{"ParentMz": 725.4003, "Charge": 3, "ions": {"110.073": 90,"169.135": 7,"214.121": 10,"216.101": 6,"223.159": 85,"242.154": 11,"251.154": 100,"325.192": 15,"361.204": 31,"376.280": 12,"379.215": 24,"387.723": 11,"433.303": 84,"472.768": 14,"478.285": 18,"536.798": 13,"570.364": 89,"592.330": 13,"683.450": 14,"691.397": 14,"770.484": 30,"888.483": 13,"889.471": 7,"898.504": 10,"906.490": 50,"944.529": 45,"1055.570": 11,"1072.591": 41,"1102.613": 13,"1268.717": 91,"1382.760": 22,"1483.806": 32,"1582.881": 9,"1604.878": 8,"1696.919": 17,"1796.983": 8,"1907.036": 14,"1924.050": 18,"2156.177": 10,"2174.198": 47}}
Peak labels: y1 376.280 | y2 433.303 | y3 570.364 | y4 683.450 | y5 770.484 | y6 944.529 | y6^2+ 472.768 | y7 1072.591 | y7^2+ 536.798 | y9 1268.717 | y10 1382.760 | y11 1483.806 | y12 1582.881 | y13 1696.919 | y14^2+ 898.504 | y15 1924.050 | b2 251.154 | b3 379.215 | b4 478.285 | b5 592.330 | b6 691.397 | b8 906.490 | b10 1102.613 | y7-NH3 1055.570 | y15-NH3 1907.036 | b3-H2O 361.204 | b7-H2O^2+ 387.723 | b8-H2O 888.483 | b8-NH3 889.471 | a2 223.159 | parent 2174.198 | internal VN 214.121 | internal TN 216.101 | internal LQ 242.154 | internal PVQ 325.192 | H immonium 110.073
Proposed peptide: HLQVNVTNPVQC(pam)SLHGK(tmt)
Est. probability: 90%
Molecular formula: C91[13C]4H157N28[15N]O27S | Precursor mass error: +7.4 ppm | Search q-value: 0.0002 | Source protein: Unconventional myosin-Id (Myo1d, Q5SYD0) | Protein positions: 959-975 | Taxon: Mus musculus | Neutral mass: 2173.179 Da

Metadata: Sample: Mus musculus. The sample: material: brain myelin; mixed conditions: wild type and FA2H knockout at 6, 13 and 17 months. Protease: trypsin. The mass spectrometer used for acquisition was LTQ Orbitrap Velos. Fragments with a clear isotope pattern were recalculated as singly charged ions.